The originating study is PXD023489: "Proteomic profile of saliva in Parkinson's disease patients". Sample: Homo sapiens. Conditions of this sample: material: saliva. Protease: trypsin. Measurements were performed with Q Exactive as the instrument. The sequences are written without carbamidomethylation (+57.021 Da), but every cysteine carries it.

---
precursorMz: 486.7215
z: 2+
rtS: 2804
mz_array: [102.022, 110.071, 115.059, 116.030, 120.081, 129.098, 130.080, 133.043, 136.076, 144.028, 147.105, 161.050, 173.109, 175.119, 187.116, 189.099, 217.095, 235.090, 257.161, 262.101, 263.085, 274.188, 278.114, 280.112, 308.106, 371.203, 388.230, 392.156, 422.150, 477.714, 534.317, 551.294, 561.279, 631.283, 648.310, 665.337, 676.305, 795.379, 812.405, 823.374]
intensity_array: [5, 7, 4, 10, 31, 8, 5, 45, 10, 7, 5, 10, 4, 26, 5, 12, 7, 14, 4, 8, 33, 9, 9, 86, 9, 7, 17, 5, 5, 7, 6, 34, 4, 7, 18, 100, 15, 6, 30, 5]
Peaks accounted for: 120.081 is F immonium; 133.043 is a1; 136.076 is Y immonium; 175.119 is y1; 257.161 is y2-NH3; 274.188 is y2; 278.114 is int NY; 280.112 is a2; 308.106 is b2; 371.203 is y3-NH3; 388.230 is y3; 392.156 is int NYN; 422.150 is b3; 477.714 is parent-H2O++; 551.294 is y4; 648.310 is y5-NH3; 665.337 is y5; 795.379 is y6-NH3; 812.405 is y6
Ranking:
* CFNYNVR, probability 0.99
Calculated mass: 971.4283 Da; Mass error: +0.1 ppm; Share of listed intensity explained: 72%; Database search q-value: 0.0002; Taxon: Homo sapiens; Precursor neutral mass: 971.428 Da; Order not fixed by the main ion series: none